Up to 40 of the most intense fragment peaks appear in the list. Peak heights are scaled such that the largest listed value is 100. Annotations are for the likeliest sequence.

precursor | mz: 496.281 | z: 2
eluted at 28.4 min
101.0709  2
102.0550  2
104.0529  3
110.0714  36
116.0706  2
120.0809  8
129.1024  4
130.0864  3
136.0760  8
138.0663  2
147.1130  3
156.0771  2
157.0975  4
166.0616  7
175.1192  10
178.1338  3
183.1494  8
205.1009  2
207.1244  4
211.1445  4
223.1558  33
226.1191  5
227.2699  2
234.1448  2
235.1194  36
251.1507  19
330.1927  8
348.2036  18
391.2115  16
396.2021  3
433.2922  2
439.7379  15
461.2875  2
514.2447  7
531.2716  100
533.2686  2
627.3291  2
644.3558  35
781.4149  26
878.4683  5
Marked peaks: 175.12 = y1 +R, 531.27 = y4 +PQM, 644.36 = y5 +I, 781.41 = y6 +H, 391.21 = y6++, 878.47 = y7 +P, 439.74 = y7++, 211.14 = b2 +LP, 348.20 = b3 +H, 461.29 = b4 +I, 514.24 = y4-NH3, 627.33 = y5-NH3, 330.19 = b3-H2O, 183.15 = a2, 433.29 = a4, 207.12 = internal PH-CO, 223.16 = internal HI-CO, 226.12 = internal PQ, 235.12 = internal PH, 251.15 = internal HI, 101.07 = imm(Q), 104.05 = imm(M), 110.07 = imm(H)
Match: LPHIPQMR, probability 0.99
Chemical formula: C44H74N14O10S | Share of listed intensity explained: 87% | Termini: one end was not made by the enzyme | Order not fixed by the main ion series: P5-M7

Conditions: Digestion was done with trypsin. The method of fragmentation was HCD.